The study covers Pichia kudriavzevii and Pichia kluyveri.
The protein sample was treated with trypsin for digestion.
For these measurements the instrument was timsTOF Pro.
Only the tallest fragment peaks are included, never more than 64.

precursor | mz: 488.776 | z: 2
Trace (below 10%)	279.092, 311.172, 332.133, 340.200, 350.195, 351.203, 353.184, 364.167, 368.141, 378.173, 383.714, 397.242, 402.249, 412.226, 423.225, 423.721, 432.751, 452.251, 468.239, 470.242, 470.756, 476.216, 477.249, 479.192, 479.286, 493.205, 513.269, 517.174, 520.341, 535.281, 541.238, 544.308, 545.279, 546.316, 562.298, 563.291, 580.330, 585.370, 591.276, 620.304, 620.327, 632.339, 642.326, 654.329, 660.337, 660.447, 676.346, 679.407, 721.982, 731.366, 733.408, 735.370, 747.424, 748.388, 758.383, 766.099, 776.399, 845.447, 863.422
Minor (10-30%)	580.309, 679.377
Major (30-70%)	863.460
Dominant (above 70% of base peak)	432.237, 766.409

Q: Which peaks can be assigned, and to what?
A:
351.203 → y3
452.251 → y4
580.309 → y5
679.377 → y6
766.409 → y7
863.460 → y8
432.237 → y8++
397.242 → b4
562.298 → y5-H2O
845.447 → y8-H2O
423.225 → y8-H2O++
423.721 → y8-NH3++
513.269 → int PSVQT
660.337 → int PSVQTF

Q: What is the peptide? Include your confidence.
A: IPSVQTFGK, probability 99%

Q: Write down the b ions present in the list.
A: b4.

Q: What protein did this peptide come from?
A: Small ribosomal subunit protein uS9 (BOH78_1510, A0A1V2LR15, Pichia kudriavzevii), residues 12 to 20; it is shared, with other genes numbering 1.

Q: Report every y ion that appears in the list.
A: y3, y4, y5, y6, y7 and y8.

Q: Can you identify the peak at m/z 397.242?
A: Peak m/z 397.242 -> b4: the first 4 residues (IPSV), charge 1+.